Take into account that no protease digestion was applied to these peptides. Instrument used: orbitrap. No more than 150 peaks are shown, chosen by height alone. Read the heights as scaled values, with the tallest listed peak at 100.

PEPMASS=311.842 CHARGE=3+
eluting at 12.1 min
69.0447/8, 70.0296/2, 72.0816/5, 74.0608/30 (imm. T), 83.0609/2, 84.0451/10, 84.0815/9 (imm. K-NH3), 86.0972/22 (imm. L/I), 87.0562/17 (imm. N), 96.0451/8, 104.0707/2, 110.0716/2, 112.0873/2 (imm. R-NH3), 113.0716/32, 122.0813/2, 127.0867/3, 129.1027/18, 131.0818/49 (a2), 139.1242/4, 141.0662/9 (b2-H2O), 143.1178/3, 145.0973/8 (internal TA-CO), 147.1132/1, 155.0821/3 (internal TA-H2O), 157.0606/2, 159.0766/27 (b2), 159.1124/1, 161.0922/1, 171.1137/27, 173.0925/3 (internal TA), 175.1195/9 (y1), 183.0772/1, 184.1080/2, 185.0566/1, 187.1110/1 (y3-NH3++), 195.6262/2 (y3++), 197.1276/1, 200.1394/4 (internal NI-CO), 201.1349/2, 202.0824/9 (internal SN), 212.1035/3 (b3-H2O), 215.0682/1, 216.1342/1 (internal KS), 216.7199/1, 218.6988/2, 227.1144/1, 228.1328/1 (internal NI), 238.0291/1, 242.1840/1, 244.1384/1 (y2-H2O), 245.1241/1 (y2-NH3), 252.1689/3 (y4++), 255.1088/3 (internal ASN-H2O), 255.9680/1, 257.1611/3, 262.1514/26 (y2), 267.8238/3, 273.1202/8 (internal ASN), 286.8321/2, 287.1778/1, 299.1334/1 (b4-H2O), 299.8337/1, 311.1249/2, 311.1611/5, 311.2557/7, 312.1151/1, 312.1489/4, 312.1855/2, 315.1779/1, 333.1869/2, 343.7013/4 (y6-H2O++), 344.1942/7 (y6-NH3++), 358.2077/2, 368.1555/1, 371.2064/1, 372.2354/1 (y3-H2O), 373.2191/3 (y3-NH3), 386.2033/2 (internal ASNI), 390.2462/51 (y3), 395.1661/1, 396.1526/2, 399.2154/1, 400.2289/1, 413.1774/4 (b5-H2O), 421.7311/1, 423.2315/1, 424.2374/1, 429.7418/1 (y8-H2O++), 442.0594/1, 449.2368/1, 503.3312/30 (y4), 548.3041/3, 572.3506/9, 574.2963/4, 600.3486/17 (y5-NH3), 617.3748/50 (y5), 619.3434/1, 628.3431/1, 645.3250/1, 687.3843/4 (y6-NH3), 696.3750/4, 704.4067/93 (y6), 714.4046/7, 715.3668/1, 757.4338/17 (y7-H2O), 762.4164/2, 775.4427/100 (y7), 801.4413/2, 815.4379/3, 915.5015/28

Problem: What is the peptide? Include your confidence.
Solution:
1. GTASNIKSR (prob. 99%)

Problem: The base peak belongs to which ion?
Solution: m/z 775.4427 represents y7, namely the last 7 residues (ASNIKSR), charge 1+.

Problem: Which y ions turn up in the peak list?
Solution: y1, y2, y3, y4, y5, y6 and y7.

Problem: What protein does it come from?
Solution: Eukaryotic peptide chain release factor subunit 1 (ETF1, P62495), residues 57 to 65.

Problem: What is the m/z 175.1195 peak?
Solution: The ion y1 accounts for m/z 175.1195: the last residue (R), charge 1+.